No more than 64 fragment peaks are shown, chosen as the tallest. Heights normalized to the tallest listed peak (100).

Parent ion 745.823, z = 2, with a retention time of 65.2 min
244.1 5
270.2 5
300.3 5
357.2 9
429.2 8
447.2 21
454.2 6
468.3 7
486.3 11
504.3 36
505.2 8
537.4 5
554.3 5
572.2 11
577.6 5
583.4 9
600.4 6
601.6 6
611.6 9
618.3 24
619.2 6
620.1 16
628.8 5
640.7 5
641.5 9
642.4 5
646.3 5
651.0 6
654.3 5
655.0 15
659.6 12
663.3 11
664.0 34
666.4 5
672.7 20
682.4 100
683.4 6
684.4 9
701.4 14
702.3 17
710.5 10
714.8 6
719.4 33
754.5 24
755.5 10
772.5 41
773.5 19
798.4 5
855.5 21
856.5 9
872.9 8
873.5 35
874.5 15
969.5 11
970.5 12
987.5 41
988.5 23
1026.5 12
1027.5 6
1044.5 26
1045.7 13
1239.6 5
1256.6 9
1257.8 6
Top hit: TAFDHSITNGPDSE
Match confidence: 99%
Modified residues: none
Molecular formula: C62H91N17O26
Calculated mass: 1489.6321 Da
Matched intensity: 59%
Taxon: Schizosaccharomyces pombe
Residues the ladder does not order: T1-H5, S6-I7, P11-D12, S13-E14
Identified fragments:
244.1 5 unknown
270.2 5 unknown
300.3 5 unknown
357.2 9 unknown
429.2 8 y4-18
447.2 21 y4
454.2 6 unknown
468.3 7 unknown
486.3 11 y5-18
504.3 36 y5
505.2 8 y5 13C
537.4 5 unknown
554.3 5 b5-18
572.2 11 b5
577.6 5 unknown
583.4 9 unknown
600.4 6 y6-18
601.6 6 unknown
611.6 9 unknown
618.3 24 y6
619.2 6 y6 13C
620.1 16 unknown
628.8 5 b12^2
640.7 5 unknown
641.5 9 b6-18
642.4 5 unknown
646.3 5 unknown
651.0 6 y12-18^2
654.3 5 unknown
655.0 15 unknown
659.6 12 unknown
663.3 11 unknown
664.0 34 unknown
666.4 5 unknown
672.7 20 unknown
682.4 100 unknown
683.4 6 unknown
684.4 9 unknown
701.4 14 y7-18
702.3 17 y7-17
710.5 10 unknown
714.8 6 unknown
719.4 33 y7
754.5 24 b7-18
755.5 10 b7-18 13C
772.5 41 b7
773.5 19 b7 13C
798.4 5 unknown
855.5 21 b8-18
856.5 9 b8-18 13C
872.9 8 unknown
873.5 35 b8
874.5 15 b8 13C
969.5 11 b9-18
970.5 12 b9-17
987.5 41 b9
988.5 23 b9 13C
1026.5 12 b10-18
1027.5 6 unknown
1044.5 26 b10
1045.7 13 unknown
1239.6 5 b12-17
1256.6 9 b12
1257.8 6 unknown

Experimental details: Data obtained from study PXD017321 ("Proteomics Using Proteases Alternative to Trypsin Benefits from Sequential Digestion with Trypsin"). The sample comes from Schizosaccharomyces pombe OY26. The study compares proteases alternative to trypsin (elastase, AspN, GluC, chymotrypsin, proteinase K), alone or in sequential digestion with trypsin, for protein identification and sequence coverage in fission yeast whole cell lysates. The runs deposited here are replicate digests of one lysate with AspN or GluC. Proteolytic enzyme: Glu-C. The instrument was LTQ Orbitrap Elite, and the fragmentation method was CID. The fragment scans are low resolution (about ±0.5 m/z).